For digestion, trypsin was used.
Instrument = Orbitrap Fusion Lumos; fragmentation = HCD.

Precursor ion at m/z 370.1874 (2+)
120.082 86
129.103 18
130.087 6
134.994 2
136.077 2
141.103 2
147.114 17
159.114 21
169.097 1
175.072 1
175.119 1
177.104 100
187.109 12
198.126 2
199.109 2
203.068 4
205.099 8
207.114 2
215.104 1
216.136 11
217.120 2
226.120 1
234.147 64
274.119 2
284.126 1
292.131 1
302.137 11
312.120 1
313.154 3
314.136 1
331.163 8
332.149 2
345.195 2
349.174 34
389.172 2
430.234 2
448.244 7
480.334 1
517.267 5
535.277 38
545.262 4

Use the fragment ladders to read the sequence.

Precursor: m/z 370.1874; charge: 2+; neutral mass: 738.360 Da.

y ladder (C-terminus first), start = water + proton (19.018):
y1 147.114: +128.096 = K
y2 234.147: +87.033 = S
y3 349.174: +115.027 = D
y4 448.244: +99.070 = V
y5 535.277: +87.033 = S
The gap from the last y ion to the whole peptide (MH+) is 204.09, which corresponds to a gap consistent with F + G

b ladder, starting at 1.007 for a proton, read from the N-terminus:
b2 205.099: +204.092 = a gap consistent with F + G
b3 292.131: +87.032 = S

Partial sequence: {204.092}SVDSK.

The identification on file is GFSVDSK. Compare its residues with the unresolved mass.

GF accounts for the 204.092 gap (calc. 204.090).
Calculated mass 738.355 Da; observed 738.360 Da.

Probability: 0.99
Labelled peaks: 177.104 a2; 120.082 imm(F); 234.147 y2; 535.277 y5; 349.174 y3; 159.114 SV-CO internal; 129.103 y1-H2O; 147.114 y1; 187.109 SV internal; 216.136 y2-H2O; 302.137 SVD internal; 205.099 b2; 331.163 y3-H2O; 448.244 y4; 130.087 y1-NH3; 517.267 y5-H2O; 203.068 DS internal; 274.119 b3-H2O; 332.149 y3-NH3; 389.172 SVDS internal; 430.234 y4-H2O; 217.120 y2-NH3; 292.131 b3; 215.104 VD internal; 175.072 DS-CO internal; 284.126 SVD-H2O internal; 169.097 SV-H2O internal